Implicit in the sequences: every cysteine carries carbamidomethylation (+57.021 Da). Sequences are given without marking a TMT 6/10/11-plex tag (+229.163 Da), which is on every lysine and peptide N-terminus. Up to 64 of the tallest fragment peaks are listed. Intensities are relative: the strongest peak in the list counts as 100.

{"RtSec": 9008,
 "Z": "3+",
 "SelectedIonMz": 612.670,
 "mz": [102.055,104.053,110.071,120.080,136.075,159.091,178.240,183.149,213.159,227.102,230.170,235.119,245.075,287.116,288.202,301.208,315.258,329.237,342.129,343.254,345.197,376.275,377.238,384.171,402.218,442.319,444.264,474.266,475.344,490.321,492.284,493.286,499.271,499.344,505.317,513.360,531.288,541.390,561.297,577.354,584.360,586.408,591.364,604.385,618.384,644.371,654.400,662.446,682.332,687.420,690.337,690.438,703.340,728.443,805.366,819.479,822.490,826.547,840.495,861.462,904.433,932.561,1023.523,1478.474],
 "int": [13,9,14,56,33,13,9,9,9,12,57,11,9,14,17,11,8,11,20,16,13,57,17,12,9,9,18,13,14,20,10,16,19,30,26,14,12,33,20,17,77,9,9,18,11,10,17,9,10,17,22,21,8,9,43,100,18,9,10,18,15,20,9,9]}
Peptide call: LFSLELVDESGEIR
Conf.: 99%
Modified residues: only the fixed ones | Elemental formula: C79[13C]4H135N18[15N]O27 | Calculated monoisotopic mass: 1834.9879 Da | Matched intensity: 38% | Backbone bonds with an ion: 11 of 13 | Protein match: Replication protein A subunit (RPA1, A0ABI8AJ31) | Location: 222-235 | Protein's organism: Felis catus | Order taken from the database: G11-E12, I13-R14
Fragment annotation: 288.202 is y2 +IR | 474.266 is y4 +GE | 561.297 is y5 +S | 690.337 is y6 +E | 805.366 is y7 +D | 904.433 is y8 +V | 343.254 is b1 +L | 490.321 is b2 +F | 577.354 is b3 +S | 690.438 is b4 +L | 819.479 is b5 +E | 932.561 is b6 +L | 315.258 is a1 | 662.446 is a4 | 102.055 is imm. E | 120.080 is imm. F | 230.170 is intact tag

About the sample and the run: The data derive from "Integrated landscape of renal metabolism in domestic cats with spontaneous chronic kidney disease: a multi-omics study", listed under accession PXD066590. Derived from Felis catus. Sample conditions: material: kidney cortex. Proteolysis was carried out with trypsin. Instrument: Orbitrap Fusion Lumos.